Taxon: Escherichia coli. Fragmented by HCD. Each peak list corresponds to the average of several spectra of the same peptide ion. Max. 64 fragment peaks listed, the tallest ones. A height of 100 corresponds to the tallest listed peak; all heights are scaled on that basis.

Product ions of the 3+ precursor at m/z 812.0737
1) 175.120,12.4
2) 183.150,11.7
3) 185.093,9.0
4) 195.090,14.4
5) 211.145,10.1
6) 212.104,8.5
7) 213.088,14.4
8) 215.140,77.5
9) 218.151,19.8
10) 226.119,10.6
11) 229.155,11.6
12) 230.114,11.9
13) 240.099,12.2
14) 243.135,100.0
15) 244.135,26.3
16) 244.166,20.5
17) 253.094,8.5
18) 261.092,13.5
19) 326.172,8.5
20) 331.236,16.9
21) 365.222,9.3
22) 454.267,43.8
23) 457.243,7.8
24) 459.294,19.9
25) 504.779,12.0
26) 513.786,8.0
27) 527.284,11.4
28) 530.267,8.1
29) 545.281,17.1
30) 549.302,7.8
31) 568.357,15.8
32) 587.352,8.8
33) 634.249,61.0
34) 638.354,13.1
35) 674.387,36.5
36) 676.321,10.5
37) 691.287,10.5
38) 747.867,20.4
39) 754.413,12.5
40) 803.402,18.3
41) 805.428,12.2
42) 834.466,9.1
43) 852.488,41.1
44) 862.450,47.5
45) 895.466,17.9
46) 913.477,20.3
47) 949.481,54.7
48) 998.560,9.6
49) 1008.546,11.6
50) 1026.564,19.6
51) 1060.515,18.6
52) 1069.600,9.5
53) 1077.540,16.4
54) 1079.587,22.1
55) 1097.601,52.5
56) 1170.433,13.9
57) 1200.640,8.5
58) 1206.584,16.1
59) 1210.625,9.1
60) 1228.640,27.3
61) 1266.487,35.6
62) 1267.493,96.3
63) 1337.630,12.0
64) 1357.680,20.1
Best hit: ETLADRLNLAMEQSGMSQGALAK
Certainty: 0.99
Could also be: none in contention
Modified residues: none | Chemical formula: C100H172N30O36S2 | Monoisotopic mass: 2433.1992 Da | Intensity explained: 42% | Backbone bonds with an ion: 13 of 22
Peak assignments: 213.088 is b2-H2O; 218.151 is y2; 326.172 is b3-H2O; 331.236 is y3; 457.243 is b8++; 459.294 is y5; 504.779 is b9-H2O++; 513.786 is b9++; 530.267 is y11-H2O++; 549.302 is b10++; 587.352 is y6; 674.387 is y7; 805.428 is y8; 862.450 is y9; 895.466 is b8-H2O; 913.477 is b8; 949.481 is y10; 998.560 is a9; 1008.546 is b9-H2O; 1026.564 is b9; 1060.515 is y11-NH3; 1069.600 is a10; 1077.540 is y11; 1079.587 is b10-H2O; 1097.601 is b10; 1200.640 is a11; 1206.584 is y12; 1210.625 is b11-H2O; 1228.640 is b11; 1337.630 is y13; 1357.680 is b12